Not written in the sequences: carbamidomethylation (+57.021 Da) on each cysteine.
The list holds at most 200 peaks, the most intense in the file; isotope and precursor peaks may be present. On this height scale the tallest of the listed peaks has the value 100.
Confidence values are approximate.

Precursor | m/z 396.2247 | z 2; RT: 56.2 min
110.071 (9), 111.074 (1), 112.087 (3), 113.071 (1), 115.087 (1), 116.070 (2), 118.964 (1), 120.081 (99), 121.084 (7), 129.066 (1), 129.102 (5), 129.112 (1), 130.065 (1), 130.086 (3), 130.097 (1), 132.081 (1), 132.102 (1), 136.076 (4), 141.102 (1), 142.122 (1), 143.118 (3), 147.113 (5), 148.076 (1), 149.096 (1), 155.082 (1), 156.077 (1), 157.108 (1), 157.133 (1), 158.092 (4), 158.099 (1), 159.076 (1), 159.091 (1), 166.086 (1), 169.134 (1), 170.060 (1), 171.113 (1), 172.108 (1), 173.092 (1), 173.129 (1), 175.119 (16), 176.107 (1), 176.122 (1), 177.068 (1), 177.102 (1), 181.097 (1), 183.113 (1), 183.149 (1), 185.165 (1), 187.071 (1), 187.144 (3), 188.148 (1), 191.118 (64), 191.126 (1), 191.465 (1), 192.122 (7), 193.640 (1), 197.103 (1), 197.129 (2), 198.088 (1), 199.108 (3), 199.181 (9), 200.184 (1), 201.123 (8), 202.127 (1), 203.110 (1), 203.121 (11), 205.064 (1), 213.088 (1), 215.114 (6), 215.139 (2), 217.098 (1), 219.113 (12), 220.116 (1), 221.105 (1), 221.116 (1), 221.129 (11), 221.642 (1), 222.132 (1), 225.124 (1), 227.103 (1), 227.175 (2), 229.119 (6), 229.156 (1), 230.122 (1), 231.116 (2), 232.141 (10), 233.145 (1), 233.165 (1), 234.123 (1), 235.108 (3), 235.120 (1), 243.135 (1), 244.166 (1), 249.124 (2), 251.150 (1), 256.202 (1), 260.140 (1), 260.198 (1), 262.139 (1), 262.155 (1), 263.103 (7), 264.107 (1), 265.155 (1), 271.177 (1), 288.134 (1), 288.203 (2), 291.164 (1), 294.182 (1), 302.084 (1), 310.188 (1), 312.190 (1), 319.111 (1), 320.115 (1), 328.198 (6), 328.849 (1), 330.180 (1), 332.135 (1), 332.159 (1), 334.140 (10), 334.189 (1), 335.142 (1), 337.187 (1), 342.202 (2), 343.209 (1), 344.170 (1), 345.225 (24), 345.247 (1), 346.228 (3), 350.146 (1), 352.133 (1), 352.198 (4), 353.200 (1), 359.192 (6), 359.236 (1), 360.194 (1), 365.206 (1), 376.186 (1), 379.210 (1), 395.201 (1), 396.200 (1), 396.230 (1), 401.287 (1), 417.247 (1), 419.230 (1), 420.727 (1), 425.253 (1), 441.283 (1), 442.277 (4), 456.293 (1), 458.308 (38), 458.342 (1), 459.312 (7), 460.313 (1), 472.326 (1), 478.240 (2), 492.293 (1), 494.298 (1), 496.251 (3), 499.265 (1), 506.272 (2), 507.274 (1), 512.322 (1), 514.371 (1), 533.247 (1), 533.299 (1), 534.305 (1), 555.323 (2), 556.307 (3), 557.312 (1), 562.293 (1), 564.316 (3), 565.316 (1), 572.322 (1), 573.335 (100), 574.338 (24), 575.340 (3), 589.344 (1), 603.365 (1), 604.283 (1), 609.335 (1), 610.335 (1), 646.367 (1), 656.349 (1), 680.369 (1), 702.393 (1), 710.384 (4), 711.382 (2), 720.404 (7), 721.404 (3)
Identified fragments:
175.119 y1 +R
232.141 y2 +G
345.225 y3 +I
458.308 y4 +I
573.335 y5 +D
720.404 y6 +F
219.113 b2 +AF
334.140 b3 +D
157.108 y1-H2O
158.092 y1-NH3
215.114 y2-NH3
328.198 y3-NH3
441.283 y4-NH3
555.323 y5-H2O
556.307 y5-NH3
702.393 y6-H2O
191.118 a2
143.118 internal IG-CO
171.113 internal IG
201.123 internal DI-CO
229.119 internal DI
235.108 internal FD-CO
263.103 internal FD
342.202 internal DII
376.186 internal FDI
112.087 imm R-NH3
120.081 imm F
129.112 imm R
121.084 imm F iso1
176.122 y1 iso1
192.122 a2 iso1
202.127 internal DI-CO iso1
220.116 b2 iso1
230.122 internal DI iso1
233.145 y2 iso1
264.107 internal FD iso1
335.142 b3 iso1
346.228 y3 iso1
459.312 y4 iso1
460.313 y4 iso2
557.312 y5-NH3 iso1
574.338 y5 iso1
575.340 y5 iso2
721.404 y6 iso1
Possible peptides:
1. AFDIIGR: 99%
Chemical formula: C36H58N10O10
Monoisotopic mass: 790.4337 Da
Precursor mass error: +1.4 ppm
Intensity explained: 71%
Bonds covered: 6 of 6
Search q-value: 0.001
Organism: Dehalobacter restrictus
Observed mass: 790.435 Da
Order not fixed by the main ion series: none
Likely interfering peptide: IITFTIHPDK/3 at m/z 395.56, with y1 147.113, b2 227.175, y2 262.139, y3 359.192, y4 496.251, y5 609.335, y6 710.384

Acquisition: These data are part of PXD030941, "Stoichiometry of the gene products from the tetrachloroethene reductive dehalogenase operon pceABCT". The sample was sourced from Dehalobacter restrictus. Proteolysis: trypsin. The fragmentation method was HCD, and the measurements were made on Orbitrap Exploris 480.